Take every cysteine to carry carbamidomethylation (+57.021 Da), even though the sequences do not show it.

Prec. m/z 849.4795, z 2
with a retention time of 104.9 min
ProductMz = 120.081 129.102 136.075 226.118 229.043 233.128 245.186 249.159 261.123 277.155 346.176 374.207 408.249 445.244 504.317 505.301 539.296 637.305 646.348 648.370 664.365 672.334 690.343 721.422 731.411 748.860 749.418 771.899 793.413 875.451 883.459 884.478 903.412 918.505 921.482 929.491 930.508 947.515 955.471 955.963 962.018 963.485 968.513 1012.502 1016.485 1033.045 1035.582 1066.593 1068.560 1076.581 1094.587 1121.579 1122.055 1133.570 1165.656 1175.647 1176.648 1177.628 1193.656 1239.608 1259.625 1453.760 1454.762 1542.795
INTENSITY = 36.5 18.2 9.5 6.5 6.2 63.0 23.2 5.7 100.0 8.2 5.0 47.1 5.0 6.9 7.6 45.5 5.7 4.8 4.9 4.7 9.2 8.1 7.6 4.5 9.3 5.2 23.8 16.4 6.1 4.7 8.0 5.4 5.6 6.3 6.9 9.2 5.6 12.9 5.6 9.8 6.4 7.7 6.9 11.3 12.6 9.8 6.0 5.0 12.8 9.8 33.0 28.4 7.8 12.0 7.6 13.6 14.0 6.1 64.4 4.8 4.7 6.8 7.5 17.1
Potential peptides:
  KYIVSGTPTFVPYLI, 0.99
Calculated monoisotopic mass: 1696.9440 Da; Bond coverage: 8 of 14; Organism: Homo sapiens
Fragment ions:
* 120.081 = imm F
* 136.075 = imm Y
* 245.186 = y2
* 346.176 = internal PTF
* 374.207 = internal PYL
* 408.249 = y3
* 445.244 = internal PTFV
* 504.317 = b4
* 505.301 = y4
* 648.370 = b6
* 721.422 = a7
* 731.411 = b7-H2O
* 749.418 = b7
* 947.515 = b9
* 1066.593 = a10
* 1076.581 = b10-H2O
* 1094.587 = b10
* 1165.656 = a11
* 1175.647 = b11-H2O
* 1176.648 = b11-H2O M+1
* 1193.656 = b11
* 1453.760 = b13
* 1454.762 = b13 M+1

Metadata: The sample analysed here came from Homo sapiens. Sample conditions: material: frontal cortex; clinical group: Alzheimer's disease. The protein sample was treated with Lys-N for digestion. Precursors were fragmented using HCD; instrument: Orbitrap Eclipse.